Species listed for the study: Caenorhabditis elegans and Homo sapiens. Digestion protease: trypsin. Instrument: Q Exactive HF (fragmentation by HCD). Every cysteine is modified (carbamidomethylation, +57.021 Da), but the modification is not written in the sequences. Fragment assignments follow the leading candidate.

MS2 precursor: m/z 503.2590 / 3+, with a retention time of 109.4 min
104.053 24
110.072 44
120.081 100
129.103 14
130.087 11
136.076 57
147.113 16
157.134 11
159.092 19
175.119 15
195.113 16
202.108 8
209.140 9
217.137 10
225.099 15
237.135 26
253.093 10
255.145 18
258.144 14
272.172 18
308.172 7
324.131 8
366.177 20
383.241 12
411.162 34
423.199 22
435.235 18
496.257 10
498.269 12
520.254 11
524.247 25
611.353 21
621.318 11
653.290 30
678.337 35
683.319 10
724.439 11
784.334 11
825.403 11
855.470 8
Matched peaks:
y(1) +K 147.113
y(3) +HV 383.241
y(4) +D 498.269
y(5) +L 611.353
y(6) +I 724.439
y(7) +M 855.470
b(2) +HS 225.099
b(4) +AD 411.162
b(5) +I 524.247
b(6) +E 653.290
b(7) +M 784.334
y(1)-H2O 129.103
y(1)-NH3 130.087
LDH internal 366.177
imm. M 104.053
imm. H 110.072
Putative IDs: {"HSADIEMILDHVK": "very strong"}
PTMs: none | Molecular formula: C65H106N18O21S | Precursor error: +3.4 ppm | Bond coverage: 9 of 12 | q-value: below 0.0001 | Protein: MEC-5 (mec-5, G5EFQ9) | Residues: 33-45 | Order not fixed by the main ion series: H1-S2, A3-D4, H11-V12
Likely also present: VHADPYFGWYPR (3+), giving y(1) 175.119, b(2) 237.135, y(2) 272.172, b(3) 308.172, b(4) 423.199, y(3) 435.235, b(5) 520.254, y(4) 621.318, y(5) 678.337, b(6) 683.319, y(6) 825.403